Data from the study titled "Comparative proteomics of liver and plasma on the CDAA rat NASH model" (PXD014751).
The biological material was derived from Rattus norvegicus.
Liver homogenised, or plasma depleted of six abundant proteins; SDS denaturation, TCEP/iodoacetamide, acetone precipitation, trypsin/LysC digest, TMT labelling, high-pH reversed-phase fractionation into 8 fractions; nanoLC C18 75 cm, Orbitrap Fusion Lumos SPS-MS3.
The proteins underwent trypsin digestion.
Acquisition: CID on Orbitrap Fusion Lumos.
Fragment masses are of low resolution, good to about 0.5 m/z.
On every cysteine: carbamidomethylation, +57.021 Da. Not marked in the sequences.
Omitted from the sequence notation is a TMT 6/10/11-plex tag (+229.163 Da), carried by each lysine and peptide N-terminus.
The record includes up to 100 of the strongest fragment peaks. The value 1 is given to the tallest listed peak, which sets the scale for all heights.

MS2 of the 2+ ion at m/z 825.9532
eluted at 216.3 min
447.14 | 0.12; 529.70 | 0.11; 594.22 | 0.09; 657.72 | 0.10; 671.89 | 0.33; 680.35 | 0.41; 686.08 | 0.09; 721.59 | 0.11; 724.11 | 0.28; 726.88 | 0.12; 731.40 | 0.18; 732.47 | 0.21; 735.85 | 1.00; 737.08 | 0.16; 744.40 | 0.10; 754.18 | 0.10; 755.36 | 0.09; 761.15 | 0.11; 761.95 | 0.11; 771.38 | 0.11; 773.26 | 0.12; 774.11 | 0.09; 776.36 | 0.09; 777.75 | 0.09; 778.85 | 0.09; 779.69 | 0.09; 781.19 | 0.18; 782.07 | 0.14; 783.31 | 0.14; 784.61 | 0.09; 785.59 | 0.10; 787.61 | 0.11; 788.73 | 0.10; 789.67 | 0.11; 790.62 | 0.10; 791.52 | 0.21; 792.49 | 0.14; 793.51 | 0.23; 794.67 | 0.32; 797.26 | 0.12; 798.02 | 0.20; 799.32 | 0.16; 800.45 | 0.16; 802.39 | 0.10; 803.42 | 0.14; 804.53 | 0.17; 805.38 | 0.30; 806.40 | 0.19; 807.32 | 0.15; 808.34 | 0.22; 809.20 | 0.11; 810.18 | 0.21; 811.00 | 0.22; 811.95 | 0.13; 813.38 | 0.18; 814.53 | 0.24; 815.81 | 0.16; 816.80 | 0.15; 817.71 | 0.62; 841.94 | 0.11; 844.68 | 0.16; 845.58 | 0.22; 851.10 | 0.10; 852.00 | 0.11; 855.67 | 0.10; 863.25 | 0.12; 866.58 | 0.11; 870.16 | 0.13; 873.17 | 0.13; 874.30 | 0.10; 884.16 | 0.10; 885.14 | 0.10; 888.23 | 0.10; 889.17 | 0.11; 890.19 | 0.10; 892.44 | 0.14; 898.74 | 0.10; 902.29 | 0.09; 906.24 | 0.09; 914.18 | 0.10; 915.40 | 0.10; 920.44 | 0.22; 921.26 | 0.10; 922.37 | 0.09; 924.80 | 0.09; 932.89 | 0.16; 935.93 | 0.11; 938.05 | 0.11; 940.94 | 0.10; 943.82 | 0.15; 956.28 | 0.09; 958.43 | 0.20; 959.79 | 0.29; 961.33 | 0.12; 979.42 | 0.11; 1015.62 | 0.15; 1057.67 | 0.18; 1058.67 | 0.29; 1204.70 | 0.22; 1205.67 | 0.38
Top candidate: SISTIINVFHQY
Chance of being right: 0.98
PTMs: only the fixed ones
Mass error: -3.7 ppm
Bond coverage: 6 of 11
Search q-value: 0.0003
Measured neutral mass: 1649.892 Da
Peptide ends: one end was not made by the enzyme
Order not fixed by the main ion series: S1-I5, I6-N7
Ion assignments: y3 447.14; y4 594.22; y7 920.44; b5 731.40; b7 958.43; b8 1057.67; b9 1204.70; b10++ 671.89; b11++ 735.85; y7 isotope 921.26